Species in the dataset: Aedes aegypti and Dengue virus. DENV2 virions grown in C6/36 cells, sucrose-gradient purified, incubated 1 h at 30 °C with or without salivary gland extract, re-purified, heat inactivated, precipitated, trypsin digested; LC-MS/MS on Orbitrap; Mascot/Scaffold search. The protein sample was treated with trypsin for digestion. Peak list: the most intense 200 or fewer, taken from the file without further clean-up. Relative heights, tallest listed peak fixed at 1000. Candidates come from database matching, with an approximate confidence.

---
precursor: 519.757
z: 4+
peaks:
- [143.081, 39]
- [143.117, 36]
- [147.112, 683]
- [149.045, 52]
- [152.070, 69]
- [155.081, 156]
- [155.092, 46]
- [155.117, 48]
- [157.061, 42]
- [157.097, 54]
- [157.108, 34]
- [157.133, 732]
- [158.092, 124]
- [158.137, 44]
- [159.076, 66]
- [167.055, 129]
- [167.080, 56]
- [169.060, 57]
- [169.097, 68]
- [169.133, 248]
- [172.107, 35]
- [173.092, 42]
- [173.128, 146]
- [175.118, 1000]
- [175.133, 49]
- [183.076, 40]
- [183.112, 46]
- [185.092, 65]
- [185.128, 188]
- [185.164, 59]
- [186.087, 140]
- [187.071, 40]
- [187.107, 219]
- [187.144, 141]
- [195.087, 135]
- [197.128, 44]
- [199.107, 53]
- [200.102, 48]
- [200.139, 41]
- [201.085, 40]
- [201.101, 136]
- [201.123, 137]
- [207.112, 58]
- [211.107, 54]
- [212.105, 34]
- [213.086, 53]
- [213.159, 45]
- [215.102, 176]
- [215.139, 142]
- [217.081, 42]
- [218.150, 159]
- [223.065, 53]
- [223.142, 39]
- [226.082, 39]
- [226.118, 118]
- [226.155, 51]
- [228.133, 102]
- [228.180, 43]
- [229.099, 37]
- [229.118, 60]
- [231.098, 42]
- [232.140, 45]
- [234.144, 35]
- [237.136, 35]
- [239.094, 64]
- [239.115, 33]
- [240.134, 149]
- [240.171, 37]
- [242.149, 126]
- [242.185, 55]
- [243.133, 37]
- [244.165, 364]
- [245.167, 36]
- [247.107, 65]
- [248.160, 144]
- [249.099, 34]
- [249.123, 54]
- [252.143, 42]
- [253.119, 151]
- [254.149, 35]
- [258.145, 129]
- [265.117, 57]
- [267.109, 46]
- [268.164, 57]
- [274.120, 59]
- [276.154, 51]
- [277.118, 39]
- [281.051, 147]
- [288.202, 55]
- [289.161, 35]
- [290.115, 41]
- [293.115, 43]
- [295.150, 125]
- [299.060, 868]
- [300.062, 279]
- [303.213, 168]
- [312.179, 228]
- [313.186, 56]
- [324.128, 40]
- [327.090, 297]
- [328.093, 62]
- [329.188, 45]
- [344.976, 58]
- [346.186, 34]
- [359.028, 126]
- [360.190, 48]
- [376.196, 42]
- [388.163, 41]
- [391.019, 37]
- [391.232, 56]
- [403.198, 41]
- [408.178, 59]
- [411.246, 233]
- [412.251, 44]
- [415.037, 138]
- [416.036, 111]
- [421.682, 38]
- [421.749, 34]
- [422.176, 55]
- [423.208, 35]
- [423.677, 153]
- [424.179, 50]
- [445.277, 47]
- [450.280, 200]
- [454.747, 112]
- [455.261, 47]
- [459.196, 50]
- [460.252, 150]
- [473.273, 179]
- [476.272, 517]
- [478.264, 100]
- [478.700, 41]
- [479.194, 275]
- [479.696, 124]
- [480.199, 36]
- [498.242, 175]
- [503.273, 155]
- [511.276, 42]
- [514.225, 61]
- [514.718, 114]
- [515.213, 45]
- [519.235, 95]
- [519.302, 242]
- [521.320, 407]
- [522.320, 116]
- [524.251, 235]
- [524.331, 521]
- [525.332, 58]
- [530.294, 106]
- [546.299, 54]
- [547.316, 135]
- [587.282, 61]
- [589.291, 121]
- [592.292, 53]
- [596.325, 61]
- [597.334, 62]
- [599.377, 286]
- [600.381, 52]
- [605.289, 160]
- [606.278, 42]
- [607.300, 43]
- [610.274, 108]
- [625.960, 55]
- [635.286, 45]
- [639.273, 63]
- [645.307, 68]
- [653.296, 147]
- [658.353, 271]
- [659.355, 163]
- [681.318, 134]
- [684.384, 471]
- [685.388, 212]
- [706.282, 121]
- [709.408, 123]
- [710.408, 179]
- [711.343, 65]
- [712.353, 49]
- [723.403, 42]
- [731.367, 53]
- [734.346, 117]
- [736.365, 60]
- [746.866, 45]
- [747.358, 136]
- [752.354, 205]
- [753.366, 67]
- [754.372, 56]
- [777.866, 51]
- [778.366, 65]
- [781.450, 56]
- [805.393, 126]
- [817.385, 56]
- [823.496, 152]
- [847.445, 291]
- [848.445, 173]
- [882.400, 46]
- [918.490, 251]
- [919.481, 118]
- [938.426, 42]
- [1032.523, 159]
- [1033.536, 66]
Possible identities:
1. ALQAAEHGEHNAYYAFKR	99%
PTMs: none; Chemical formula: C93H134N28O27; Calculated mass: 2074.9973 Da; Backbone bonds with an ion: 10 of 17; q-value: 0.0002; Source protein: Uncharacterized protein (5574495, A0A1S4F1M1); Species: Aedes aegypti; Neutral mass: 2074.999 Da
Marked peaks: y1-H2O at 157.11, a2 at 157.13, y1-NH3 at 158.09, a2 isotope at 158.14, y1 at 175.12, b2 at 185.13, y2 at 303.21, b3 at 313.19, int. EHG at 324.13, y3 at 450.28, b5 at 455.26, y12+++ at 498.24, b12-H2O++ at 606.28, y5 at 684.38, y5 isotope at 685.39, y6 at 847.45, y6 isotope at 848.45, y8 at 1032.52, y8 isotope at 1033.54